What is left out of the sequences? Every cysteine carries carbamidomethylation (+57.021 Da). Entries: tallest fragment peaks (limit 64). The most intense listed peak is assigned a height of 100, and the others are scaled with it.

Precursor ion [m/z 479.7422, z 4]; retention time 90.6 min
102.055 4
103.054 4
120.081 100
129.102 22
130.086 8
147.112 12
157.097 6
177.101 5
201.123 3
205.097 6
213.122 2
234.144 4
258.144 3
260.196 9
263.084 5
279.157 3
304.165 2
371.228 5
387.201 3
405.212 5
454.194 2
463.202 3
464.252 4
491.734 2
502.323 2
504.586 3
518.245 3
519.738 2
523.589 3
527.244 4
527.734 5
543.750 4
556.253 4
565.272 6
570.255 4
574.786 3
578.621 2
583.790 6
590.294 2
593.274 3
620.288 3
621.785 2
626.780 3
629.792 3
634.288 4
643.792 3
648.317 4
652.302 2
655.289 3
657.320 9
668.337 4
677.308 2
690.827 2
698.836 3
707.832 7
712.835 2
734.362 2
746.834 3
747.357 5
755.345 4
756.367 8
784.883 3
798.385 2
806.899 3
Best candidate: FGVTPTFLANAEQLEIK plus a calcium ion in place of two protons (+37.947 Da), site not determined
How sure: fairly high
Protein's organism: Marchantia polymorpha | Observed mass: 1914.940 Da
Peak labels:
| m/z | ion |
|---|---|
| 102.055 | immonium E |
| 120.081 | immonium F |
| 129.102 | y1-H2O |
| 130.086 | y1-NH3 |
| 147.112 | y1 |
| 157.097 | int. GV |
| 177.101 | a2 |
| 201.123 | int. VT |
| 205.097 | b2 |
| 258.144 | int. GVT |
| 260.196 | y2 |
| 304.165 | b3 |
| 371.228 | y3-H2O |
| 387.201 | b4-H2O |
| 405.212 | b4 |
| 491.734 | y8++ |
| 502.323 | y4 |
| 518.245 | y9-H2O++ |
| 527.244 | y9++ |
| 574.786 | y10-H2O++ |
| 583.790 | y10++ |
| 648.317 | y11-H2O++ |
| 657.320 | y11++ |
| 698.836 | y12-H2O++ |
| 747.357 | y13-H2O++ |
| 756.367 | y13++ |
| 798.385 | y14-NH3++ |
| 806.899 | y14++ |

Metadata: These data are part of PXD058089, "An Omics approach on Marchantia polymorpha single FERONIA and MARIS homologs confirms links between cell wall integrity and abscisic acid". Source organism: Marchantia polymorpha. Recorded for this sample: run type: fraction series; material: thallus with rhizoids; pooled conditions: Tak-1, Tak-2, Mpfer-1, Mpmri-1; extract: strong cation exchange fractionation; fraction: SCX fraction 8. Digest: trypsin. Recorded with HCD fragmentation (instrument: Q Exactive Plus).